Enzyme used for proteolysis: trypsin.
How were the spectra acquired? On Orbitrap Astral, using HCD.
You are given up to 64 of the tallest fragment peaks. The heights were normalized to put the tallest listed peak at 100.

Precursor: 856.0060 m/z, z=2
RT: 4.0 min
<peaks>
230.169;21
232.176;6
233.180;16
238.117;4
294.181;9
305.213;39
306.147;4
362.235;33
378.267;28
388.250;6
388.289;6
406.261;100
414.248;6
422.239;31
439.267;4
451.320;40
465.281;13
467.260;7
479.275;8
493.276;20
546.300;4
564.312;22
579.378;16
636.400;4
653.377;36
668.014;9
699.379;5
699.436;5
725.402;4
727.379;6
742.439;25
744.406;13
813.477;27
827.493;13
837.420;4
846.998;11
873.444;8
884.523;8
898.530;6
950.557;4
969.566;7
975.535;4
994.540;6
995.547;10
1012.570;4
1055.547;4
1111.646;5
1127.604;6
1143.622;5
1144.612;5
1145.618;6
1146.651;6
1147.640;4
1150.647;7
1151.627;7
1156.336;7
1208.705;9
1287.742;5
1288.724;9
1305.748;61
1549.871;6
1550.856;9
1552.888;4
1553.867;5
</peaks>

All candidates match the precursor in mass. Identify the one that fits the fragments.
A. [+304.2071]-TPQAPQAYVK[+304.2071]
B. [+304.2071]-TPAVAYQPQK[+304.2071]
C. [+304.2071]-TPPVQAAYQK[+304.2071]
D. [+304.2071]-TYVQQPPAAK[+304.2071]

It's C: [+304.2071]-TPPVQAAYQK[+304.2071].

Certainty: 0.99
Peak labels:
ion	m/z
b1	406.261
y9	1305.748
y1	451.320
cleaved tag	305.213
y9++	653.377
PPVQ internal	422.239
a1	378.267
y4	813.477
y3	742.439
PPVQAA internal	564.312
PPVQA internal	493.276
y2	579.378
b5	827.493
p-H2O++	846.998
y6-NH3	995.547
y8	1208.705
y9-NH3	1288.724
PPV internal	294.181
y5	884.523
b7	969.566
PVQAA internal	467.260
b6	898.530
b4	699.436
y7	1111.646
y6	1012.570
AAY internal	306.147